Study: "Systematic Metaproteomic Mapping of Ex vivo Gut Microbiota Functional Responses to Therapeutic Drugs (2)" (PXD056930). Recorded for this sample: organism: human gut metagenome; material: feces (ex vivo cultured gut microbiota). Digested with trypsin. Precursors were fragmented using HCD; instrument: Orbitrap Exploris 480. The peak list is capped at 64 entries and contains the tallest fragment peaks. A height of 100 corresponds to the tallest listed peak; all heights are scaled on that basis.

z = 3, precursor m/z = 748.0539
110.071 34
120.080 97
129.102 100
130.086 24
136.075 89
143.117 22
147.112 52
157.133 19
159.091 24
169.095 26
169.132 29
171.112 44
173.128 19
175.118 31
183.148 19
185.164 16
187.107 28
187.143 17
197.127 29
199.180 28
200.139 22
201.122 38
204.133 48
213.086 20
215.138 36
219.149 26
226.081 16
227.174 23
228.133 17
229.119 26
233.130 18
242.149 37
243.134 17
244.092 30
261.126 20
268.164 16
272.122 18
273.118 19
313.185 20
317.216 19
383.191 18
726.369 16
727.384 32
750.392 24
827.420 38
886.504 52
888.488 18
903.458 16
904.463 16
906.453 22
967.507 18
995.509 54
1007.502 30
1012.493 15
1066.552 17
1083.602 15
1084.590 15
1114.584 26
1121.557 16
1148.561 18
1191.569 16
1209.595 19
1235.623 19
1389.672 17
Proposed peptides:
1) LTRPEETPAVDM[Oxidation]PMEVLLGK 98%
PTMs: oxidation on M12
Calculated monoisotopic mass: 2241.1385 Da
Precursor mass error: +0.6 ppm
Explained intensity: 34%
Bonds covered: 10 of 19
Order not fixed by the main ion series: L1-T2, R3-E6, P8-A9, P13-L17
Annotation:
129.102 → y1-18
130.086 → y1-17
147.112 → y1
187.107 → y2-17
187.143 → a2
197.127 → b2-18
204.133 → y2
215.138 → b2
268.164 → int. PAV
317.216 → y3
383.191 → int. PAVD
726.369 → b6
827.420 → b7
886.504 → y8
906.453 → b8-18
995.509 → b9
1148.561 → y10
1209.595 → b11